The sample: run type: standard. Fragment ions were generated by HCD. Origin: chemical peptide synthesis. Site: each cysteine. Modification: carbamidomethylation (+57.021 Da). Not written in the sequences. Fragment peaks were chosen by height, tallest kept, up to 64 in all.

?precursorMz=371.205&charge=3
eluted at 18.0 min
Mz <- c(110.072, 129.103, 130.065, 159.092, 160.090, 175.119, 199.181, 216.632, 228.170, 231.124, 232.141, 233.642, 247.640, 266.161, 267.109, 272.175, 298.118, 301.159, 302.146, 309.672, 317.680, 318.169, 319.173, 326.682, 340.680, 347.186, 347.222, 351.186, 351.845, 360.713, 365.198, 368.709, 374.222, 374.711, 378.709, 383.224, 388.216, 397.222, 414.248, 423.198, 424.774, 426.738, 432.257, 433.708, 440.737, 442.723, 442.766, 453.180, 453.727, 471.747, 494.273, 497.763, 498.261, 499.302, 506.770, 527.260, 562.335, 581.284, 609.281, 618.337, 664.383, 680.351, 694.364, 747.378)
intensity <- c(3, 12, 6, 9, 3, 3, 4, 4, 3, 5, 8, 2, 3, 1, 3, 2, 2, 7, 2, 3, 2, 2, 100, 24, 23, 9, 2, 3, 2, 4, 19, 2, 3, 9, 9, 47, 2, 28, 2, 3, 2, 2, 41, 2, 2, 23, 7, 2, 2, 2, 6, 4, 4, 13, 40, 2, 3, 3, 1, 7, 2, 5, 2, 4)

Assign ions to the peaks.
110.072 is immonium H, 159.092 is immonium W, 160.090 is y3++, 175.119 is y1+, 216.632 is y4++, 228.170 is b2+, 232.141 is y2+, 247.640 is b4++, 266.161 is int. KH, 267.109 is int. HE, 301.159 is y3-H2O+, 302.146 is y3-NH3+, 309.672 is y5++, 319.173 is y3+, 340.680 is b5++, 347.222 is b3-H2O+, 365.198 is prec-H2O+++, 388.216 is b6-H2O++, 397.222 is b6++, 414.248 is y4-H2O+, 432.257 is y4+, 440.737 is b7++, 442.723 is y7++, 494.273 is b4+, 497.763 is y8-H2O++, 498.261 is y8-NH3++, 506.770 is y8++, 581.284 is int. KHEW, 618.337 is y5+, 680.351 is b5+, 747.378 is y6+

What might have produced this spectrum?
VKHEWLSGR
Reliability: 99%
Other contenders: none

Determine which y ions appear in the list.
y1, y2, y3, y4, y5, y6, y7 and y8.

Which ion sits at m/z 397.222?
The peak at m/z 397.222 belongs to b6++, i.e. the first 6 residues (VKHEWL), charge 2+.

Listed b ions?
b2, b4, b5, b6 and b7.